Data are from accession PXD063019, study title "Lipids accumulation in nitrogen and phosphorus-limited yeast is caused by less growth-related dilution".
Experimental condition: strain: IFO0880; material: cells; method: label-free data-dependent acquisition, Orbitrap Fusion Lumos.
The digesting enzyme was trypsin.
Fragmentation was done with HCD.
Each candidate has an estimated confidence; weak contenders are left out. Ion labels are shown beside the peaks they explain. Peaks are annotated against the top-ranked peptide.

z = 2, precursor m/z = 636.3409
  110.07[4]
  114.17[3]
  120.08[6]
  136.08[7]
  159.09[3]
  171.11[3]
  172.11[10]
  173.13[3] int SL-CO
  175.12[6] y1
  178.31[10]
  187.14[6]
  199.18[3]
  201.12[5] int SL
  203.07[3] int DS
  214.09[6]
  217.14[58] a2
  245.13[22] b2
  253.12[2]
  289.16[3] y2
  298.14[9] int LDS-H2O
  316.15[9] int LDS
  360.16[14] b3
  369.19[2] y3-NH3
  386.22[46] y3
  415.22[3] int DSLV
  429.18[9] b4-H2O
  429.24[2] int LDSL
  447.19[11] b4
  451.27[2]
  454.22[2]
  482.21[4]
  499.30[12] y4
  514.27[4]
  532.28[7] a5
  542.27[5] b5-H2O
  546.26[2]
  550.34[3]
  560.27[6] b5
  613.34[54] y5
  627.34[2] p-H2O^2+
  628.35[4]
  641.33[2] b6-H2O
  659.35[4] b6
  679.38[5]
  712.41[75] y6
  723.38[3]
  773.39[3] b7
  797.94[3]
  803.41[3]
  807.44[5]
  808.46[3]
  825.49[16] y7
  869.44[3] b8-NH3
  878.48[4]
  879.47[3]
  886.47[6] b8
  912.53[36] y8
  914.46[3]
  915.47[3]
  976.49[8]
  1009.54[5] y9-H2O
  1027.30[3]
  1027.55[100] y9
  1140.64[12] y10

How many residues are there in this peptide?
Length: 11 residues.

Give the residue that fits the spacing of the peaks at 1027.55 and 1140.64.
Gap of 113.09 observed, consistent with residue mass 113.08 for leucine or isoleucine (L/I).

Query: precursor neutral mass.
It is 1270.667 Da, since (m/z − 1.00728) × 2 gives that value.

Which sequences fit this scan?
#1 MLDSLVNLPNR 99%

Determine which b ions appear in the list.
b2, b3, b4, b5, b6, b7 and b8.

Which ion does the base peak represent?
What appears at m/z 1027.55 is y9, namely the last 9 residues (DSLVNLPNR), charge 1+.